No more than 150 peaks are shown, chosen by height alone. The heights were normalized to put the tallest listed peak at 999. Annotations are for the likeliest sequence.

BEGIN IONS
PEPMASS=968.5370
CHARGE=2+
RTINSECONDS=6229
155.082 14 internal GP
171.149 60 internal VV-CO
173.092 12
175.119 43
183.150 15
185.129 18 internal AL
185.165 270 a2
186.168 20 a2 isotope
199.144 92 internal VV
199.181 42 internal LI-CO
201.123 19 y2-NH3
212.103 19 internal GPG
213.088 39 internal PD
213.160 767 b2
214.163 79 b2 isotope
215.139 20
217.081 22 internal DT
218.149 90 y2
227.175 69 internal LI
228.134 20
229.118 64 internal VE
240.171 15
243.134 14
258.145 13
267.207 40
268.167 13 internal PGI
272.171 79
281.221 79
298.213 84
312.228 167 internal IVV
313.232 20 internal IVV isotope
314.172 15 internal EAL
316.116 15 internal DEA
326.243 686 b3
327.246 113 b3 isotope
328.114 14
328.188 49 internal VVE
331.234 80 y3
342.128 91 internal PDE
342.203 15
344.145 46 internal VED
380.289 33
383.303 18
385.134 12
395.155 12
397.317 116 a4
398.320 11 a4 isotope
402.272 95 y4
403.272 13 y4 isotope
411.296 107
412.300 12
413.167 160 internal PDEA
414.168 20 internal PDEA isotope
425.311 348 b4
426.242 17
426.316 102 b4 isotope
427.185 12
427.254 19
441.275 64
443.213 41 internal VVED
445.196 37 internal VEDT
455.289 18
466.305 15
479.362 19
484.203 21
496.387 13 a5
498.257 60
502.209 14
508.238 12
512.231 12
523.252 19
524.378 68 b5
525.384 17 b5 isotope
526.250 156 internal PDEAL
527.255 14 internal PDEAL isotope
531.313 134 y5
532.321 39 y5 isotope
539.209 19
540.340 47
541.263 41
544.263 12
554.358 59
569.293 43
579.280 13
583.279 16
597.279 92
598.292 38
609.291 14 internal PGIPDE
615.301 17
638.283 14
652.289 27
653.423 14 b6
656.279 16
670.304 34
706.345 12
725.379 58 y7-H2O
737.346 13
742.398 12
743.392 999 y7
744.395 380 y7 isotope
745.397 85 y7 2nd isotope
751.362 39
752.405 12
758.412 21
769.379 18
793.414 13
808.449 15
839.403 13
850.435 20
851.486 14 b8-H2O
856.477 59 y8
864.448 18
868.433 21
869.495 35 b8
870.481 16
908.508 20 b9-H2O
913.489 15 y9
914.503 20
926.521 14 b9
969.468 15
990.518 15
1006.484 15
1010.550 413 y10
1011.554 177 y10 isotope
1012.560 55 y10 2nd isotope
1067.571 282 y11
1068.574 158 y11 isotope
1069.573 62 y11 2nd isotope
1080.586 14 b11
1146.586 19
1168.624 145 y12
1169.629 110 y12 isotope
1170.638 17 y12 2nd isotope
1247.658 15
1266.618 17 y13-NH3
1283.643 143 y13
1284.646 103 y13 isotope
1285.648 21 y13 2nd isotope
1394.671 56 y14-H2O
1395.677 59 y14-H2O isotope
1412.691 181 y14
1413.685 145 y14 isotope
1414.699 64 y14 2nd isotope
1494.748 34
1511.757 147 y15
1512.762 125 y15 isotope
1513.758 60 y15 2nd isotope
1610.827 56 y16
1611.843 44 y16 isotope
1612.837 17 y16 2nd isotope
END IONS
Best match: VLIVVEDTGPGIPDEALAK
Probability: 0.99
Modifications: none
Molecular formula: C87H146N20O29
Calculated monoisotopic mass: 1935.0565 Da
Precursor mass error: +1.5 ppm
Explained intensity: 83%
Bond coverage: 15 of 18
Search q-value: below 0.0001
Species: Ruegeria pomeroyi
Precursor neutral mass: 1935.059 Da

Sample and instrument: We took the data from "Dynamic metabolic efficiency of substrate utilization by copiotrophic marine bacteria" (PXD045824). Species listed for the study: Alteromonas macleodii and Ruegeria pomeroyi DSS-3. Conditions of this sample: strain: DSS-3; material: cells; medium: acetate. The proteins were cleaved with trypsin. The mass spectrometer was Orbitrap Fusion.